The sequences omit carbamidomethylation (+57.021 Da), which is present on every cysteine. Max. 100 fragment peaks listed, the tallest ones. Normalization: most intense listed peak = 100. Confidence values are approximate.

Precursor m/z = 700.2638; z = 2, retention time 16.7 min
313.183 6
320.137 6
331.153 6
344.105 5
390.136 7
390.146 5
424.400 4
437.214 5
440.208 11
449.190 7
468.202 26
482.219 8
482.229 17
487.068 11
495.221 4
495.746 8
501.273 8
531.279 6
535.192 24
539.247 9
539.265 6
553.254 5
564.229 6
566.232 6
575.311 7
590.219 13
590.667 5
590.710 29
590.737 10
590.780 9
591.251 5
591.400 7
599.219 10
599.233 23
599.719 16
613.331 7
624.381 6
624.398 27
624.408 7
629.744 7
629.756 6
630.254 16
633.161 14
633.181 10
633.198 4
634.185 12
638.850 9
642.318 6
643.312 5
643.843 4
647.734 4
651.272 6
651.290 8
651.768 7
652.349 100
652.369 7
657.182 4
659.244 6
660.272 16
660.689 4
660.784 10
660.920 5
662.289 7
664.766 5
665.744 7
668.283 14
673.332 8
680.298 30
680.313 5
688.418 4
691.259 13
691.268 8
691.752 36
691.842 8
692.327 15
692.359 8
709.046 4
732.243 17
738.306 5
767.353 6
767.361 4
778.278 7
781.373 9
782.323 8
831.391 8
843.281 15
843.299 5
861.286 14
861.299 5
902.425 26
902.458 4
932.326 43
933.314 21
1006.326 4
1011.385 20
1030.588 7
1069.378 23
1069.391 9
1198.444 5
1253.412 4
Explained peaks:
- 390.146: y2
- 633.181: y3
- 732.243: y4
- 861.286: y5
- 932.326: y6
- 1069.378: y7
- 535.192: y7^2
- 599.219: y8^2
- 468.202: b4
- 539.247: b5
- 668.283: b6
- 767.353: b7
- 1253.412: b9
- 843.281: y5-H2O
- 590.219: y8-H2O^2
- 590.710: y8-NH3^2
- 440.208: a4
- 651.272: prec-H3PO4^2
- 691.259: prec-H2O^2
- 691.752: prec-NH3^2
- 437.214: int HAEV
- 651.768: prec-H3PO4^2 13C
Ranked matches:
1. AMQHAEVY[Phospho]Y[Phospho]K [0.99]
Mods: phosphorylation on Y8 and phosphorylation on Y9
Theoretical neutral mass: 1398.5081 Da
Error: +3.6 ppm
Backbone bonds with an ion: 8 of 9
Observed mass: 1398.513 Da
Order not fixed by the main ion series: A1-M2

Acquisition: Organism(s): Homo sapiens. The sample: strain: HEK293T; material: cell lysate; extract: TiO2 phosphopeptide enrichment. Proteins were subjected to digestion with trypsin.